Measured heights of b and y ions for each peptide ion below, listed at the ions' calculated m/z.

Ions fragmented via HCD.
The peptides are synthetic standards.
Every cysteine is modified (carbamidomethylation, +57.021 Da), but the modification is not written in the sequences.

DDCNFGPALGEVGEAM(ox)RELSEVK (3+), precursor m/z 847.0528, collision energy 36
Peak: 147.113 / 65 = y1
Peak: 231.061 / 59 = b2
Peak: 246.181 / 58 = y2
Peak: 375.224 / 7 = y3
Peak: 391.092 / 50 = b3
Peak: 462.256 / 26 = y4
Peak: 505.135 / 19 = b4
Peak: 575.340 / 9 = y5
Peak: 604.303 / 4 = y10(2+)
Peak: 632.814 / 12 = y11(2+)
Peak: 652.203 / 42 = b5
Peak: 682.348 / 18 = y12(2+)
Peak: 704.383 / 7 = y6
Peak: 775.380 / 53 = y14(2+)
Peak: 831.922 / 33 = y15(2+)
Peak: 867.441 / 9 = y16(2+)
Peak: 915.967 / 68 = y17(2+)
Peak: 944.478 / 100 = y18(2+)
Peak: 1007.519 / 6 = y8
Peak: 1018.012 / 24 = y19(2+)
Peak: 1075.033 / 6 = y20(2+)
Peak: 1078.556 / 9 = y9
Peak: 1264.620 / 14 = y11
Peak: 1363.689 / 7 = y12

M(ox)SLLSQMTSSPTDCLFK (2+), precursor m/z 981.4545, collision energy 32
Peak: 147.113 / 4 = y1
Peak: 235.075 / 63 = b2
Peak: 294.181 / 11 = y2
Peak: 348.159 / 100 = b3
Peak: 461.243 / 12 = b4
Peak: 567.296 / 21 = y4
Peak: 880.423 / 47 = y7
Peak: 967.455 / 19 = y8
Peak: 1054.487 / 20 = y9
Peak: 1155.535 / 45 = y10
Peak: 1286.576 / 32 = y11
Peak: 1414.634 / 16 = y12
Peak: 1501.666 / 39 = y13
Peak: 1614.750 / 19 = y14

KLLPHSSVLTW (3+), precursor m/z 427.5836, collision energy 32
Peak: 205.097 / 100 = y1
Peak: 295.195 / 18 = b5(2+)
Peak: 306.145 / 26 = y2
Peak: 338.711 / 11 = b6(2+)
Peak: 355.270 / 17 = b3
Peak: 382.227 / 33 = b7(2+)
Peak: 431.761 / 18 = b8(2+)
Peak: 589.382 / 6 = b5
Peak: 763.446 / 13 = b7
Peak: 862.515 / 41 = b8
Peak: 975.599 / 15 = b9